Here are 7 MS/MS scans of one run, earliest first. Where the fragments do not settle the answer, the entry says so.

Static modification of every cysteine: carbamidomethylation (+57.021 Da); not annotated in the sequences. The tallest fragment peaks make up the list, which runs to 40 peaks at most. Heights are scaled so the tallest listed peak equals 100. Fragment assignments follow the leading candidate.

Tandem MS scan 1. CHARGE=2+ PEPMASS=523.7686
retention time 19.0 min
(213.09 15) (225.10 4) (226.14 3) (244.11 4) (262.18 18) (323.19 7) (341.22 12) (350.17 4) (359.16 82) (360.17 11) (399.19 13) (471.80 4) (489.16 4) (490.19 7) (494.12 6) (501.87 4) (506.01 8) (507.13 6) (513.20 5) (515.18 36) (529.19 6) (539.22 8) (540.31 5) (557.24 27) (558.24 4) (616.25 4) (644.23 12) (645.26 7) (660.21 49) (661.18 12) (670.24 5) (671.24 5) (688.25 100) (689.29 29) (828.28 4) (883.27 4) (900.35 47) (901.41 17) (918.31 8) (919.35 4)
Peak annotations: 244.11 y_2-H2O+, 262.18 y_2+, 341.22 y_3-H2O+, 359.16 y_3+, 360.17 y_3+ M+1, 399.19 b_3+, 490.19 y_4+, 515.18 prec-H2O++, 539.22 b_5-H2O+, 557.24 b_5+, 558.24 b_5+ M+1, 670.24 b_6-H2O+, 671.24 b_6-NH3+, 688.25 b_6+, 689.29 b_6+ M+1, 883.27 b_8-NH3+, 900.35 b_8+, 901.41 b_8+ M+1
Interpretation: RIEGTMPDK (near certain)
Theoretical neutral mass: 1045.5226 Da

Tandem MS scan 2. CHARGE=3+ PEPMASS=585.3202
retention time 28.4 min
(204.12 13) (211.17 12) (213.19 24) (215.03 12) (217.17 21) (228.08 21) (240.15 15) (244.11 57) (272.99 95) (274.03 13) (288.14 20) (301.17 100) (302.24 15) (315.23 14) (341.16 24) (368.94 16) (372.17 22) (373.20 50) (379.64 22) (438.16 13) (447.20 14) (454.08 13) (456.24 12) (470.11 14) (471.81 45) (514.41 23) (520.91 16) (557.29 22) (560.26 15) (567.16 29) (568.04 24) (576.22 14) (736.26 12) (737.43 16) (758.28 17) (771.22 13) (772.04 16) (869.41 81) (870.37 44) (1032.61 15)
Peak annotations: 213.19 b_2+, 368.94 b_7-H2O++, 758.28 y_6+, 771.22 y_13++
Interpretation: VINDLKAELPKDENR (toss-up)

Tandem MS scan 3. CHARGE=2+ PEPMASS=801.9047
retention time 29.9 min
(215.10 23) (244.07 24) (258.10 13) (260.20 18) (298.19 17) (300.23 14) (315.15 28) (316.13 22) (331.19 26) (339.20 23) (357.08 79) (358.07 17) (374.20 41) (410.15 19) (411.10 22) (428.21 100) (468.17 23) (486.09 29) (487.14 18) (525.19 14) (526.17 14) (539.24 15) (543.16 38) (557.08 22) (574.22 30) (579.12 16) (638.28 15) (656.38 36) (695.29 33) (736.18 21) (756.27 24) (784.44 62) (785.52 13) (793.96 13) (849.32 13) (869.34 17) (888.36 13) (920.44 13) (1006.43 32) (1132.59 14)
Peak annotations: 215.10 b_2+, 260.20 y_2+, 315.15 a_3+, 339.20 y_3-H2O+, 357.08 y_3+, 358.07 y_3+ M+1, 468.17 y_4-H2O+, 486.09 y_4+, 695.29 y_11++, 869.34 y_7-H2O+
Interpretation: TLKEDEWSQEPIK (very likely)
Theoretical neutral mass: 1601.7937 Da

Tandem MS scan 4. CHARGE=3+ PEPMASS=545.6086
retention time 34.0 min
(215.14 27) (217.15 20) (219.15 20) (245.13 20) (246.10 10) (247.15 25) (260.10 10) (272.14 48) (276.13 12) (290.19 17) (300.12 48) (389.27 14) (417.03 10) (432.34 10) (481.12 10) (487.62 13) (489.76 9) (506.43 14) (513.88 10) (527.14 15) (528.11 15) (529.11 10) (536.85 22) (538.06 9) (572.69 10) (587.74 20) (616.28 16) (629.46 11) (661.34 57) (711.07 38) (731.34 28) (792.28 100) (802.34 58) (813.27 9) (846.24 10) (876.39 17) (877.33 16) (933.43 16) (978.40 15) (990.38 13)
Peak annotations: 215.14 b_2+, 260.10 y_2+, 487.62 y_8++, 587.74 y_10++, 661.34 b_6+ or y_11++, 711.07 y_12++
Interpretation: TIVFVTHDM(+15.99)DEAIK (very likely)
Theoretical neutral mass: 1633.8022 Da

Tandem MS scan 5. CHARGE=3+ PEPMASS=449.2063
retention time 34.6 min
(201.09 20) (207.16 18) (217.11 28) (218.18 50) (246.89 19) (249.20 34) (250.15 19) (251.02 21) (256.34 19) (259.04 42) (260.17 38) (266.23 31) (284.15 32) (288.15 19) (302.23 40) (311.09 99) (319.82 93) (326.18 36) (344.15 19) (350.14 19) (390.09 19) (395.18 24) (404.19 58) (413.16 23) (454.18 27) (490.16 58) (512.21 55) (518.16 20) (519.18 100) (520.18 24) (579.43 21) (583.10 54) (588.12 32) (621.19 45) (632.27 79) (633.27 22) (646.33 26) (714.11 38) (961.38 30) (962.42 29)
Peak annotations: 201.09 y_2-NH3+, 218.18 y_2+, 326.18 b_3+, 404.19 y_3+, 454.18 b_4+, 519.18 y_4+, 520.18 y_4+ M+1, 579.43 y_9++, 583.10 b_5+, 632.27 y_5+, 633.27 y_5+ M+1, 714.11 b_6+
Interpretation: GMHQEMLDWAK (near certain)
Theoretical neutral mass: 1344.5955 Da

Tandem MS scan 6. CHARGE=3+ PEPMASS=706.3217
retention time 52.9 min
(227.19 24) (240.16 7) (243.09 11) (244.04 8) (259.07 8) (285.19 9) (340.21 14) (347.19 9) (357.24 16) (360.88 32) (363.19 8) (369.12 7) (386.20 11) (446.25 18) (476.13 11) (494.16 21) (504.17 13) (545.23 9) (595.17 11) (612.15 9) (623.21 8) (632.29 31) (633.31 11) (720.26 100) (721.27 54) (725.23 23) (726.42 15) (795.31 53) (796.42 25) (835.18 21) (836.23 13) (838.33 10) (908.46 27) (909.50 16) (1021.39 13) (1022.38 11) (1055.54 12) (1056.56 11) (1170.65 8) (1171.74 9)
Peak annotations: 240.16 b_2-NH3+, 347.19 y_3+, 360.88 y_6++, 363.19 b_6++, 369.12 b_3-NH3+, 386.20 b_3+, 476.13 y_4-H2O+, 494.16 y_4+, 595.17 b_5-NH3+, 612.15 b_5+, 623.21 y_5+, 720.26 y_6+, 721.27 y_6+ M+1, 725.23 b_6+, 835.18 y_7+, 836.23 y_7+ M+1, 838.33 b_7+, 1021.39 y_8+, 1022.38 y_8+ M+1
Interpretation: QQEPEILEEWDPEFGDR (near certain)
Theoretical neutral mass: 2115.9385 Da

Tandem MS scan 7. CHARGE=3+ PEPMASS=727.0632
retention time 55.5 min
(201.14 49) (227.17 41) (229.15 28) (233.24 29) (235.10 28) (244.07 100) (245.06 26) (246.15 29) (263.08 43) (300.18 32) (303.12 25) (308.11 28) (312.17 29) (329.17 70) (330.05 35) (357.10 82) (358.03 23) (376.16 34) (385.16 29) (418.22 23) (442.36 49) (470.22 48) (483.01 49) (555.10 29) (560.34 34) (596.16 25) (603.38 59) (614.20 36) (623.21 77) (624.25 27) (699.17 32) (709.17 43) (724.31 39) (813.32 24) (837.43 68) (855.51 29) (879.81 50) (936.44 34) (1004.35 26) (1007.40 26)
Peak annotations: 244.07 b_3+, 312.17 y_5++, 357.10 b_4+, 358.03 b_4+ M+1, 470.22 b_5+, 555.10 y_10++, 603.38 y_11++, 623.21 y_5+, 624.25 y_5+ M+1, 724.31 y_6+, 837.43 y_7+, 855.51 y_15++, 936.44 y_8+, 1007.40 y_9+
Interpretation: GADILIFDEPTAVLTPHEIK (near certain)
Theoretical neutral mass: 2178.1572 Da

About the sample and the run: Taxon: Bacillus subtilis subsp. subtilis NCIB 3610 = ATCC 6051 = DSM 10. The sample was digested using trypsin. Precursor fragmentation: HCD. Fragment masses are of low resolution, good to about 0.5 m/z.